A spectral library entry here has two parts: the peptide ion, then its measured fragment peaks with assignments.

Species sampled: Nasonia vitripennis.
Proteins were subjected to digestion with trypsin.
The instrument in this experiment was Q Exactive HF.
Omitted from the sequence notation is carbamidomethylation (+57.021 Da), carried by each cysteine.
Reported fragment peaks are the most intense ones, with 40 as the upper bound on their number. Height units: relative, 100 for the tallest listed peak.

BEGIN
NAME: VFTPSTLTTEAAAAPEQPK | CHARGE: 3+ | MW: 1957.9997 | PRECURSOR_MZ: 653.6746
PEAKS
mz[136.0754]=48
mz[143.1177]=15
mz[147.1124]=25 y1
mz[159.0910]=43
mz[169.1330]=29
mz[175.1186]=39
mz[197.1275]=33
mz[201.0659]=14
mz[201.1226]=25
mz[215.1386]=31
mz[219.1487]=48 a2
mz[226.1538]=25 y2-H2O
mz[239.1140]=21
mz[244.1656]=41 y2
mz[247.1437]=48 b2
mz[299.6638]=20 y5²⁺
mz[333.1861]=30
mz[348.1909]=20 b3
mz[355.1605]=31 internal PEQ
mz[375.1318]=15
mz[475.6975]=20
mz[503.2260]=23
mz[519.2505]=61
mz[576.2795]=19
mz[598.3205]=100 y5
mz[616.2687]=29
mz[633.2915]=81
mz[636.3110]=15
mz[650.2925]=39
mz[656.3238]=16
mz[669.3555]=48 y6
mz[689.3587]=17
mz[740.3946]=56 y7
mz[811.4348]=35 y8
mz[819.3716]=25
mz[833.3648]=15
mz[860.9033]=14
mz[861.4035]=25
mz[882.4775]=20 y9
mz[932.5115]=19
END
Confidence: high, 99%

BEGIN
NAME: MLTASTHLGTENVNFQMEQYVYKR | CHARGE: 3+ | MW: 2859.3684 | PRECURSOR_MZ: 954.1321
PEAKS
mz[217.1365]=93 a2
mz[245.1313]=40 b2
mz[303.2134]=15 y2
mz[328.1673]=15 b3-H2O
mz[346.1783]=18 b3
mz[399.2046]=13 b4-H2O
mz[466.2762]=44 y3
mz[565.3446]=29 y4
mz[628.7996]=16 b12²⁺
mz[678.8316]=14
mz[696.3420]=24 y10²⁺
mz[728.4091]=36 y5
mz[742.3543]=19 b7
mz[753.3644]=22 y11²⁺
mz[808.8903]=19 b15²⁺
mz[855.4344]=30 b8
mz[856.4632]=49 y6
mz[948.4617]=21 p-NH3³⁺
mz[985.5084]=76 y7
mz[995.4688]=16
mz[1003.4716]=33 y16²⁺
mz[1012.4729]=20
mz[1060.0144]=22 y17²⁺
mz[1116.5477]=100 y8
mz[1128.5490]=28 y18²⁺
mz[1142.5470]=20 b11
mz[1180.0597]=14
mz[1222.5884]=21 y20²⁺
mz[1225.5784]=13
mz[1226.5809]=17
mz[1227.5814]=21 y9-NH3
mz[1244.6072]=63 y9
mz[1256.5903]=37 b12
mz[1258.6007]=32
mz[1308.6272]=33 y22²⁺
mz[1355.6592]=32 b13
mz[1391.6740]=39 y10
mz[1469.7090]=29 b14
mz[1505.7166]=50 y11
mz[1616.7858]=15
END
Confidence: high, 99%

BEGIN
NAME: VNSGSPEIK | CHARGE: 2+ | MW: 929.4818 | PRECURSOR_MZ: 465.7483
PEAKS
mz[70.0657]=17 immonium P
mz[72.0813]=100 immonium V
mz[84.0447]=10 immonium E-H2O
mz[84.0812]=24 immonium K-NH3
mz[86.0968]=69 immonium L/I
mz[87.0557]=8 immonium N
mz[101.0711]=7
mz[110.0713]=25
mz[120.0807]=13
mz[129.1021]=60 y1-H2O
mz[130.0863]=13 y1-NH3
mz[136.0754]=19
mz[145.0606]=8 internal SG
mz[147.1123]=26 y1
mz[159.1124]=17
mz[169.0965]=12
mz[169.1328]=14
mz[175.1186]=30
mz[186.1231]=10 a2
mz[197.0917]=13 b2-NH3
mz[199.1800]=30
mz[202.0826]=7 internal NS
mz[204.1340]=7
mz[214.1179]=23 b2
mz[217.1370]=11
mz[260.1963]=13 y2
mz[274.1866]=27
mz[407.2057]=8 y8-H2O²⁺
mz[437.2136]=11
mz[486.2890]=20 y4
mz[524.2443]=16 b6-H2O
mz[551.3008]=9
mz[573.3174]=9 y5
mz[628.3441]=14
mz[630.3460]=11 y6
mz[638.2886]=25
mz[639.2843]=8
mz[704.3901]=16
mz[717.3765]=30 y7
mz[814.3907]=8 y8-NH3
END
Confidence: high, 99%

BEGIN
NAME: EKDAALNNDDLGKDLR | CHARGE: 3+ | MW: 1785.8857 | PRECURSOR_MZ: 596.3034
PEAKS
mz[129.1021]=95
mz[136.0752]=9
mz[175.1185]=16 y1
mz[187.0708]=12 internal DA
mz[201.1228]=6
mz[222.1234]=11
mz[240.1340]=39 b2-H2O
mz[258.1071]=22 internal DAA
mz[288.2022]=100 y2
mz[337.1489]=6
mz[351.2168]=10 y6²⁺
mz[355.1607]=17 b3-H2O
mz[373.1688]=8 b3
mz[403.2269]=11 y3
mz[426.1975]=11 b4-H2O
mz[482.3051]=7
mz[497.2325]=10 b5-H2O
mz[523.2634]=7 y9²⁺
mz[580.2884]=22 y10²⁺
mz[587.7897]=6
mz[588.3477]=32 y5
mz[590.2924]=12 p-H2O³⁺
mz[590.6346]=14
mz[628.3176]=7 b6
mz[636.8302]=20 y11²⁺
mz[672.3478]=17 y12²⁺
mz[701.4304]=16 y6
mz[707.8638]=10 y13²⁺
mz[708.3651]=13 y13²⁺ iso1
mz[765.3768]=24 y14²⁺
mz[816.4530]=15 y7
mz[821.3755]=7
mz[931.4792]=10 y8
mz[950.4211]=12
mz[1045.5244]=10 y9
mz[1056.4896]=7
mz[1063.5133]=11
mz[1142.5325]=6 y10-NH3
mz[1159.5634]=16 y10
mz[1242.5577]=6
END
Confidence: high, 99%